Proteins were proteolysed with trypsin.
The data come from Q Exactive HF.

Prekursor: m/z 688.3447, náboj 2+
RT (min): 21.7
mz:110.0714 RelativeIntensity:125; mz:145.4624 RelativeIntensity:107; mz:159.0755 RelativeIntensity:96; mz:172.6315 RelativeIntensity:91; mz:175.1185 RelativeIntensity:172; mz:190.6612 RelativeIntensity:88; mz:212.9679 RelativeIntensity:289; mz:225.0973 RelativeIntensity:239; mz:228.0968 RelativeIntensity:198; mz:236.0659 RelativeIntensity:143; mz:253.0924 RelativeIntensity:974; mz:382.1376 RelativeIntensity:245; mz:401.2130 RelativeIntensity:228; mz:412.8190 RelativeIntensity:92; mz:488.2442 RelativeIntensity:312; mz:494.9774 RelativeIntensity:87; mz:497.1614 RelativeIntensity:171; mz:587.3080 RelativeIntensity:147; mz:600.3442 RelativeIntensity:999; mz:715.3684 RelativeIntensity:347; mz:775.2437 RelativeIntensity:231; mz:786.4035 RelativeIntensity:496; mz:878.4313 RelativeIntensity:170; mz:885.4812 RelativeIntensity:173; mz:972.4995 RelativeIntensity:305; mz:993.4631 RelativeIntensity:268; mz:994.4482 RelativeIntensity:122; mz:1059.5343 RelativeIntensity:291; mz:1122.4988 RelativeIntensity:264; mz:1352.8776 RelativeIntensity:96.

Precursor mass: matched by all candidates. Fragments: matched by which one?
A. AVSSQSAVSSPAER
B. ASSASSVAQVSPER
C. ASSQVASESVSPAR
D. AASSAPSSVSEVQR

Option B, ASSASSVAQVSPER. Matching b and y ions: 1 for A, 10 for B, 2 for C and 2 for D.

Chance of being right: 0.99
Explained peaks: b2 159.08; y1 175.12; b3-H2O 228.10; y3 401.21; y4 488.24; y5 587.31; y6 715.37; y7 786.40; y8 885.48; y9 972.50; y10 1059.53
Probably co-isolated: DHEDYDPQTVR (2+, m/z 687.80): b2 253.09; b4 497.16; y5 600.34; b6 775.24; y7 878.43; y8 993.46; y9 1122.50